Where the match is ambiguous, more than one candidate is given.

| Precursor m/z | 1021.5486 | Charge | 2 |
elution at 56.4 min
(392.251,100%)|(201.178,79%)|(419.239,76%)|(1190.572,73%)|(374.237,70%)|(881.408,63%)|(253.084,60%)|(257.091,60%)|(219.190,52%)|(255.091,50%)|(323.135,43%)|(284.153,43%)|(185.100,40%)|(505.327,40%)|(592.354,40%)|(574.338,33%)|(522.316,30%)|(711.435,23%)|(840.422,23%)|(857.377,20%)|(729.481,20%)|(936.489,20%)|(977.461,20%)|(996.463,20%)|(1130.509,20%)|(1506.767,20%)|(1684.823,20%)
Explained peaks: b1 = 392.251, y3 = 419.239, b2 = 505.327, b3 = 592.354, y7 = 881.408, y8 = 996.463, y10 = 1190.572
Candidate: (itraq8)-SISFIPPDGEFELMR, 0.99
PTMs: an iTRAQ 8-plex tag on the N-terminus
Elemental formula: C86[13C]7H144N21[15N]O27S
Share of listed intensity explained: 36%
Bond coverage: 7 of 14
Protein match: AP-2 complex subunit mu (Ap2m1, P84092)
Order not shown by the fragments: F4-I5, G9-E12, L13-R15

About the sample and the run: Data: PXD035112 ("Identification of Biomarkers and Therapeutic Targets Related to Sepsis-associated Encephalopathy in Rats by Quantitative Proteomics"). The sample was prepared from Rattus norvegicus. The sample: strain: Sprague-Dawley; material: whole brain tissue; time: 24 h after surgery; mixed groups: cecal ligation and puncture sepsis and sham surgery. The digest was prepared with trypsin. What were the spectra measured on? TripleTOF 5600.